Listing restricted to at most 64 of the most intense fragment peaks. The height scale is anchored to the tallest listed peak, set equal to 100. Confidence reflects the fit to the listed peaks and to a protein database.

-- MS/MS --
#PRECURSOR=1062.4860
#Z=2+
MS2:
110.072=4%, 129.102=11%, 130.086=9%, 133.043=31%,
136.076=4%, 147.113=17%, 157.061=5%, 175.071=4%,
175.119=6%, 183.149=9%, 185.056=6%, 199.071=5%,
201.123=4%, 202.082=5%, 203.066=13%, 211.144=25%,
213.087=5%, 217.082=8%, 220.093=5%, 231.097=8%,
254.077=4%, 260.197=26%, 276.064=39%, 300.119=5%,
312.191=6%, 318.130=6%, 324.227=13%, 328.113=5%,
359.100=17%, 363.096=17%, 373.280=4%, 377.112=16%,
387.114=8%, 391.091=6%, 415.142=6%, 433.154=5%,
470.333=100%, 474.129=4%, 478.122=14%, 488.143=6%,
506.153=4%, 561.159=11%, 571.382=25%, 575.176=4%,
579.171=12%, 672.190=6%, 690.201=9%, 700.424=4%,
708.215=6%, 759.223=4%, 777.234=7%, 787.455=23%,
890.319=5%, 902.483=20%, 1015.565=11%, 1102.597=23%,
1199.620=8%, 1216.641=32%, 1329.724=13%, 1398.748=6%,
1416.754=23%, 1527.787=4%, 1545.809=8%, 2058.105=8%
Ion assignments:
y1 +K	147.113
y2 +I	260.197
y3 +L	373.280
y4 +P	470.333
y5 +T	571.382
y6 +E	700.424
y7 +S	787.455
y8 +D	902.483
y9 +L	1015.565
y10 +S	1102.597
y11 +N	1216.641
y12 +L	1329.724
y13 +S	1416.754
y14 +E	1545.809
b2 +SD	203.066
b3 +C[+57.0215]	363.096
b4 +D	478.122
b5 +T	579.171
b6 +E	708.215
y1-H2O	129.102
y1-NH3	130.086
y11-NH3	1199.620
y13-H2O	1398.748
y14-H2O	1527.787
b2-H2O	185.056
b5-H2O	561.159
b6-H2O	690.201
b7-H2O	777.234
b8-H2O	890.319
a2	175.071
PL-CO internal	183.149
DT-H2O internal	199.071
SL internal	201.123
NS internal	202.082
PL internal	211.144
TE-H2O internal	213.087
DT internal	217.082
TE internal	231.097
DC[+57.0215] internal	276.064
TES-H2O internal	300.119
TPL internal	312.191
TES internal	318.130
PLI internal	324.227
C[+57.0215]DT-H2O internal	359.100
C[+57.0215]DT internal	377.112
DC[+57.0215]D internal	391.091
DTES internal	433.154
C[+57.0215]DTE internal	506.153
imm(C(cam))	133.043
Peptide call: SDC[+57.0215]DTESLNSLDSETPLIK, probability 0.99
Modified residues: carbamidomethylation on C3 | Formula: C86H142N22O38S | Share of listed intensity explained: 90% | Cleavages seen: 17 of 18 | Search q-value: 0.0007 | Observed mass: 2122.957 Da

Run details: Species in the dataset: Spodoptera frugiperda and Trichoplusia ni. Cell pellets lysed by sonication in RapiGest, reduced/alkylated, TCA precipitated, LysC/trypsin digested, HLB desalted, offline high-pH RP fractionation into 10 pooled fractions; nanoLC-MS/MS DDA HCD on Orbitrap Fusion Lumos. The sample: strain: Sf21; material: cells; extract: tryptic peptides, high pH reversed-phase prefractionated; method: MaxQuant Andromeda peak list, HCD FTMS. The digestion used trypsin. These are deconvoluted peaks, so an ion of higher charge, the precursor included, can appear at its 1+ m/z.